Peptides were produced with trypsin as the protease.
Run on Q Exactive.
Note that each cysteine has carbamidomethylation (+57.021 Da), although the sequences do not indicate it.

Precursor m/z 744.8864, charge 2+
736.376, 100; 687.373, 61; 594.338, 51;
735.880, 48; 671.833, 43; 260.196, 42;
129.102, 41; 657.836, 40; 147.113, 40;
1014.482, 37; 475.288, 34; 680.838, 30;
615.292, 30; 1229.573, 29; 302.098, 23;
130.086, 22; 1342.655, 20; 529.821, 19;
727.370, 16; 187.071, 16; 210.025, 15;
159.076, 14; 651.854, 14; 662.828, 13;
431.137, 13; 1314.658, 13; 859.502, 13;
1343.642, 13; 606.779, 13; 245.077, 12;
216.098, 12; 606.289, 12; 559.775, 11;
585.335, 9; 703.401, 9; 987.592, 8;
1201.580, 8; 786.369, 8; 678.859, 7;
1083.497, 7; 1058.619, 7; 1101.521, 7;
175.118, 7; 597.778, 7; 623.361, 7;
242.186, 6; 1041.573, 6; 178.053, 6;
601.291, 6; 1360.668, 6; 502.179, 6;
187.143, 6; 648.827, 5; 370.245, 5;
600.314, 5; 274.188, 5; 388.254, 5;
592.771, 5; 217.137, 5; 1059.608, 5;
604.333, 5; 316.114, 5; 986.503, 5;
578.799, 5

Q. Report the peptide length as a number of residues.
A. 13 residues.

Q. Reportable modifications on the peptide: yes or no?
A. None to report.

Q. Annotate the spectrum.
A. 147.113: y1 +K, 260.196: y2 +L, 388.254: y3 +Q, 475.288: y4 +S, 604.333: y5 +E, 703.401: y6 +V, 859.502: y7 +R, 987.592: y8 +K, 1058.619: y9 +A, 529.821: y9++, 594.338: y10++ +E, 651.854: y11++ +D, 687.373: y12++ +A, 187.071: b2 +DA, 302.098: b3 +D, 431.137: b4 +E, 502.179: b5 +A, 786.369: b7 +KR, 1014.482: b9 +VE, 1101.521: b10 +S, 1229.573: b11 +Q, 615.292: b11++, 1342.655: b12 +L, 671.833: b12++, 129.102: y1-H2O, 130.086: y1-NH3, 242.186: y2-H2O, 370.245: y3-H2O, 585.335: y10-H2O++, 678.859: y12-NH3++, 1083.497: b10-H2O, 606.289: b11-H2O++, 606.779: b11-NH3++, 662.828: b12-H2O++, 159.076: a2, 1201.580: a11, 1314.658: a12, 735.880: prec-H2O++, 736.376: prec-NH3++, 216.098: int. SQ, 245.077: int. DE, 316.114: int. ADE

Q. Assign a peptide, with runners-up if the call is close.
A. DADEAKRVESQLK
Chance of being right: 0.99

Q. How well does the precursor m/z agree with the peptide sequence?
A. The error is +0.2 ppm relative to the theoretical m/z of 744.8863.

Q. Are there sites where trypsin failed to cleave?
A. 2 missed: after K6 and R7.

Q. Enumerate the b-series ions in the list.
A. b2, b3, b4, b5, b7, b9, b10, b11 and b12.

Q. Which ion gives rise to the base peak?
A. Peak at m/z 736.376, assigned prec-NH3++: the whole peptide after loss of ammonia.